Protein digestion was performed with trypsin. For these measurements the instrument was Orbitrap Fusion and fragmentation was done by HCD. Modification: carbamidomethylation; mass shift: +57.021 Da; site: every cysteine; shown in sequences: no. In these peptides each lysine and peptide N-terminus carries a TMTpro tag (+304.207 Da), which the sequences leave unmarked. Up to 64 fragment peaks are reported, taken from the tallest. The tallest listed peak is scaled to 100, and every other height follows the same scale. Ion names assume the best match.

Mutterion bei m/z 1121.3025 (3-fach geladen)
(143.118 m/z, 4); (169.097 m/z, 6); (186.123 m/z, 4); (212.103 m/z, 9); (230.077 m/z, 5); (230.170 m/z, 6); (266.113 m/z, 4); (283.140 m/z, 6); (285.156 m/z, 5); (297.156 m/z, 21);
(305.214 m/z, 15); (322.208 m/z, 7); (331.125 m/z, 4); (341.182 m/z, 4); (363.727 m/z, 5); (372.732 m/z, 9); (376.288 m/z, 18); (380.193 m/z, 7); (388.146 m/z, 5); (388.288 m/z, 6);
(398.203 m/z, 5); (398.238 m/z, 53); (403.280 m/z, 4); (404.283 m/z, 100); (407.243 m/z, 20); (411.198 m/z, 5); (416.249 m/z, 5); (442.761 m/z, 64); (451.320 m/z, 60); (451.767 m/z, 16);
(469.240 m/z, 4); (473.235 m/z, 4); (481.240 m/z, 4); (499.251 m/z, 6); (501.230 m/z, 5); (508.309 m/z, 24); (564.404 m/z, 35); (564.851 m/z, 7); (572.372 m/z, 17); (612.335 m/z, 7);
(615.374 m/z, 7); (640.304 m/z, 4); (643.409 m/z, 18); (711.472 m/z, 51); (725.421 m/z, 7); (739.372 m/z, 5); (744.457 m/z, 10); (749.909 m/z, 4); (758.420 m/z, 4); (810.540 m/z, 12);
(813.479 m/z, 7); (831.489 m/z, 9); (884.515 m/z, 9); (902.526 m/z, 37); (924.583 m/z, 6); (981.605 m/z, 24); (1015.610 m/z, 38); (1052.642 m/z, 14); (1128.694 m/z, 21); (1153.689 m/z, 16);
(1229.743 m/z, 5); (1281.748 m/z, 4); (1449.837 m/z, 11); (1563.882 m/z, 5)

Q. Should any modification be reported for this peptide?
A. No reportable modification.

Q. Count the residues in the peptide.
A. Residues: 28.

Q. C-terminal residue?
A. Lysine (K)

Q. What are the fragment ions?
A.
ion	m/z
internal PA	169.10
internal NP	212.10
internal ND	230.08
internal NPA	283.14
internal GIN	285.16
internal PAQ	297.16
cleaved tag	305.21
internal TND	331.13
internal PAAT	341.18
a1	376.29
internal TNDG	388.15
internal PAQT	398.20
internal IGIN	398.24
b1	404.28
internal NPAQ	411.20
y1	451.32
internal PAQTA	469.24
internal PAATSA	499.25
y2	564.40
b3	572.37
b4	643.41
y3	711.47
y11^2+	725.42
b5	744.46
y4	810.54
b6-H2O	813.48
b6	831.49
b7-H2O	884.52
b7	902.53
y5	924.58
y6	981.61
b8	1015.61
y7	1052.64
b9	1128.69
y8	1153.69
b10	1229.74
y9	1281.75
y11	1449.84
y12	1563.88

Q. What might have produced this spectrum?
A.
- VPAATSAIITNDGIGINPAQTAGNVFLK (0.99)

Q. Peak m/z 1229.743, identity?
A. The peak at m/z 1229.743 belongs to b10, i.e. the first 10 residues (VPAATSAIIT), charge 1+.

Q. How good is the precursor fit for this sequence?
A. By calculation the m/z is 1121.3040, which means an error of -1.4 ppm.

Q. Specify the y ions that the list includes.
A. y1, y2, y3, y4, y5, y6, y7, y8, y9, y11 and y12.